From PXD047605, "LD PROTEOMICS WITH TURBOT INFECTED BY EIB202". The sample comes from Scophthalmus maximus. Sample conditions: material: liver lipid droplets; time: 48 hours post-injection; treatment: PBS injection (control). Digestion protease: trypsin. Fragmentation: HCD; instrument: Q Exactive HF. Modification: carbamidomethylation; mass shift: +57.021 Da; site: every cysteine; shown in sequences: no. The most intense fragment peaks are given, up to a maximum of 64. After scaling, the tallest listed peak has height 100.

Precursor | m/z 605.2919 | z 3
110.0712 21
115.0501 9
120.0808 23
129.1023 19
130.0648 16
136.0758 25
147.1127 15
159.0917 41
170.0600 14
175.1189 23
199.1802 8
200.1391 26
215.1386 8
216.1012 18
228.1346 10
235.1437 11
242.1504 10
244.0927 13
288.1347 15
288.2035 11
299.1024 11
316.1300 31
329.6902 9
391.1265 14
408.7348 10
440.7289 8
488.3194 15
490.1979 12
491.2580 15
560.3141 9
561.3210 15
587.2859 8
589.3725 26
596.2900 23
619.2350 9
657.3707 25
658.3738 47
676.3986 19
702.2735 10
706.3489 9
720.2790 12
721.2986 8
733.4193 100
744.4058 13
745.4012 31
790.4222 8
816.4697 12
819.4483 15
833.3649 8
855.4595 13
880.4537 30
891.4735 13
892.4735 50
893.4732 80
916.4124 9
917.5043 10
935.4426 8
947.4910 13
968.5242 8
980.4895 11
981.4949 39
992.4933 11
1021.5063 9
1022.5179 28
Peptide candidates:
  GGEM(+15.99)VETLTM(+15.99)GSTSLIR [99%]
Molecular formula: C73H128N20O29S2
Calculated mass: 1812.8598 Da
Explained intensity: 35%
Bond coverage: 14 of 16
Neutral mass: 1812.854 Da
Identified fragments: b2 115.0501 | y1 175.1189 | a3 216.1012 | b3 244.0927 | y2 288.2035 | b4 391.1265 | y8-CH4SO 2+ 408.7348 | y8 2+ 440.7289 | y4 488.3194 | b5 490.1979 | y9 2+ 491.2580 | y5 589.3725 | b6 619.2350 | y6 676.3986 | b7-H2O 702.2735 | b7 720.2790 | y7 733.4193 | b8 833.3649 | y8 880.4537 | b9-H2O 916.4124 | y9-CH4SO 917.5043 | y9 981.4949